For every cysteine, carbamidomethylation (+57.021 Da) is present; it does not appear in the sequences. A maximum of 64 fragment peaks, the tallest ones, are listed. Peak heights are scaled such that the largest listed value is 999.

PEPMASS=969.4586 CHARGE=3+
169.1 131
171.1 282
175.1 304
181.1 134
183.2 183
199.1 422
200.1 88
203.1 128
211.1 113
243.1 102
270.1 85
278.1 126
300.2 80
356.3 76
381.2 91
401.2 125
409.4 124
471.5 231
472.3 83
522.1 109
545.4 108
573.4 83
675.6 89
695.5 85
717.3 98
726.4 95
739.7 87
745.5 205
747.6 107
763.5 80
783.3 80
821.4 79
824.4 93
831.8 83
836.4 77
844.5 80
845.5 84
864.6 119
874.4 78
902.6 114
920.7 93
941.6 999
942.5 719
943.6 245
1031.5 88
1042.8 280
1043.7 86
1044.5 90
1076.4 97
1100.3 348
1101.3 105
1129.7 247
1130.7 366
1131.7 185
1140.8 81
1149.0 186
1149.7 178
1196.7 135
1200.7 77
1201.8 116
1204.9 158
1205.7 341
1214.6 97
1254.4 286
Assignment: MAPTPIPTRS[Phospho]PSDSSTASTPVAEQIER
Confidence: 40%
Not ruled out: MAPTPIPTRSPSDS[Phospho]STASTPVAEQIER (15%); MAPTPIPTRSPSDSS[Phospho]TASTPVAEQIER (10%); MAPTPIPTRSPS[Phospho]DSSTASTPVAEQIER (10%)
Localization is not certain.
Precursor neutral mass: 2905.354 Da
Marked peaks, assuming the first: 175.1 y1 or a2, 203.1 b2, 300.2 b3, 401.2 b4, 471.5 y8(2+), 522.1 y9(2+), 545.4 y4, 745.5 y6, 836.4 y23(3+), 844.5 y7, 941.6 y8, 942.5 y8 iso1, 1042.8 y9, 1043.7 y9 iso1, 1100.3 y20(2+), 1129.7 y10, 1149.0 y21(2+), 1196.7 b24-98(2+) or y22-17(2+), 1200.7 y11, 1204.9 y23-98(2+) or y22(2+)

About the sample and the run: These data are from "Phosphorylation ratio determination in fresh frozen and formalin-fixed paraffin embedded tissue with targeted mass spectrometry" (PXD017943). Sampled organism(s): Homo sapiens. The sample: material: formalin-fixed paraffin-embedded brain tissue; clinical group: glioblastoma multiforme. Instrument for these spectra: Orbitrap Fusion Lumos. Fragment m/z values are accurate only to about 0.5.